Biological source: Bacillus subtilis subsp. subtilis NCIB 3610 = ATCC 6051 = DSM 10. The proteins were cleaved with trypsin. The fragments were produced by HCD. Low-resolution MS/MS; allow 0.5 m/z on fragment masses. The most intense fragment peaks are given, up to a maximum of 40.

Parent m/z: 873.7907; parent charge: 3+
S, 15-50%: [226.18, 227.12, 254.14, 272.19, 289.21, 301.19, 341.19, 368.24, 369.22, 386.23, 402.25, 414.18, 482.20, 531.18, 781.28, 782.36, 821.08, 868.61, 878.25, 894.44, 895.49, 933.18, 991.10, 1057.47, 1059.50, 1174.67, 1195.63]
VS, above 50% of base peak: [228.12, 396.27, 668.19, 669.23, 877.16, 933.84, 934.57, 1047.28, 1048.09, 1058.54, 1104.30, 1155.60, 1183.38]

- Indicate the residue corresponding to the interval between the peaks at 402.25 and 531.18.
  It works out to 128.93, which fits glutamate (E) (residue mass 129.04).

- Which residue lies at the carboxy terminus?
  Residue: arginine (R).

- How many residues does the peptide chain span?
  Peptide length = 23 residues.

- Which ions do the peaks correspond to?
  289.21 y2, 402.25 y3, 531.18 y4, 668.19 y5, 781.28 y6, 894.44 y7, 1057.47 y8, 877.16 y14++, 933.84 y15++, 1047.28 y17++, 414.18 b5, 868.61 y14-NH3++, 228.12 a3, 386.23 a5

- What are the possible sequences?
  AALGTINILNEDEAHYLIHELNR, probability 0.99